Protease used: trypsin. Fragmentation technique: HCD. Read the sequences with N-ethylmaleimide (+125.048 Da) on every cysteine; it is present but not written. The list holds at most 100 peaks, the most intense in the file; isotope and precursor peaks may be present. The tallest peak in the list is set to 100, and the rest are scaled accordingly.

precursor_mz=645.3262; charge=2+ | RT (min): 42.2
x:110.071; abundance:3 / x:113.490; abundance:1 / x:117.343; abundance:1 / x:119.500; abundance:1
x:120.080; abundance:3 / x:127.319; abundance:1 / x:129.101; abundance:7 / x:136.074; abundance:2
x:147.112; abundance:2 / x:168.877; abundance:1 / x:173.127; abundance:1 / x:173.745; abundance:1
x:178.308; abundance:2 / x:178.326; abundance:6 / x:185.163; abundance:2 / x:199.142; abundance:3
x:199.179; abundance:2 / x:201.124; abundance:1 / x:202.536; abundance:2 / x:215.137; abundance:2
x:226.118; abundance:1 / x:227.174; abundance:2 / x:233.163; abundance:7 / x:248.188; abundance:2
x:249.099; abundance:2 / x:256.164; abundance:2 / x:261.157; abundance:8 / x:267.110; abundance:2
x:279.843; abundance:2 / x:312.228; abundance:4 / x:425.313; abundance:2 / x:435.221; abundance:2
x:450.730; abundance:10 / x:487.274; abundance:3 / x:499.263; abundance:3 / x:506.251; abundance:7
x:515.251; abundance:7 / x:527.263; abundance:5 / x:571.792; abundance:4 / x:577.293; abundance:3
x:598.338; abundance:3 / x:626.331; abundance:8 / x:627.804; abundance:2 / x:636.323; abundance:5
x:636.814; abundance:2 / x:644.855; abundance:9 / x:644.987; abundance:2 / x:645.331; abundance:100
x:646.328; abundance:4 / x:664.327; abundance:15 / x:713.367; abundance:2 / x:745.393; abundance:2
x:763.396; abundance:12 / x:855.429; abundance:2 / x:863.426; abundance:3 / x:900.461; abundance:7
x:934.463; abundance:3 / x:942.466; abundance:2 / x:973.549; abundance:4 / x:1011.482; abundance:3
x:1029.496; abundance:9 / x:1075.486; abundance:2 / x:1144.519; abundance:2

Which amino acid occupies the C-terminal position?
Lysine, i.e. K.

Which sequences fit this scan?
FLEHVSAASSNK (confident, 99%)

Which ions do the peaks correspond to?
110.071 is H immonium, 120.080 is F immonium, 129.101 is y1-18, 147.112 is y1, 233.163 is a2, 249.099 is int. EH-18, 261.157 is b2, 267.110 is int. EH, 435.221 is y4, 450.730 is y9^2, 499.263 is a4, 506.251 is y5, 515.251 is b10^2, 527.263 is b4, 571.792 is y11^2, 577.293 is y6, 598.338 is a5, 626.331 is b5, 636.323 is precursor-18^2, 636.814 is precursor-17^2, 645.331 is precursor^2, 664.327 is y7, 713.367 is b6, 745.393 is y8-18, 763.396 is y8, 855.429 is b8, 900.461 is y9, 942.466 is b9, 1011.482 is b10-18, 1029.496 is b10

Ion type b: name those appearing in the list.
b2, b4, b5, b6, b8, b9 and b10.

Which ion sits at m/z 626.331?
The peak at m/z 626.331 is assigned to b5, which represents the first 5 residues (FLEHV), charge 1+.

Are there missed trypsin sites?
None.